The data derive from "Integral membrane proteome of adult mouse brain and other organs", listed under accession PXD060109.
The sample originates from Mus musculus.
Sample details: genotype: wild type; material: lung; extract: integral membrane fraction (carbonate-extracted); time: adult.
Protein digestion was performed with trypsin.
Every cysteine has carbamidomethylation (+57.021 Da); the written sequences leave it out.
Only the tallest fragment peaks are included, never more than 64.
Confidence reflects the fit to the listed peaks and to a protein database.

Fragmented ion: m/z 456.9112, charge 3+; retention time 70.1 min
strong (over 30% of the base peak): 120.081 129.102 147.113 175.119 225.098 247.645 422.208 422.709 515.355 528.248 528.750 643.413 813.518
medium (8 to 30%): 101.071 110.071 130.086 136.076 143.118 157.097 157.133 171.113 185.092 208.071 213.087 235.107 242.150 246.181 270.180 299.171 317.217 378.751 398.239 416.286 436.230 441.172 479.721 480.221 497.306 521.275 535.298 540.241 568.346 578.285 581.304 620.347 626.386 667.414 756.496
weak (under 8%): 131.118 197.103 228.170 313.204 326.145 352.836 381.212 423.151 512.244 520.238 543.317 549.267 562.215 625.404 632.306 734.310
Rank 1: KGDTFTVVCTIK
Match confidence: 0.90
Modified residues: only the fixed ones | Formula: C60H101N15O19S | Monoisotopic mass: 1367.7119 Da | Mass error: -0.1 ppm | Explained intensity: 16% | Bonds covered: 4 of 11 | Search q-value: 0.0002 | Organism: Mus musculus | Measured neutral mass: 1367.712 Da
Annotation: 120.08: Imm-F; 129.10: y1-H2O; 130.09: y1-NH3; 147.11: y1; 521.28: y4; 549.27: b5; 620.35: y5; 632.31: b6-H2O
Looks chimeric with: VGLQVVAVK [z=2] - 157.10: b2; 246.18: y2; 270.18: b3; 317.22: y3; 398.24: b4; 416.29: y4; 497.31: b5; 515.36: y5; 643.41: y6; 667.41: b7; 756.50: y7; 813.52: y8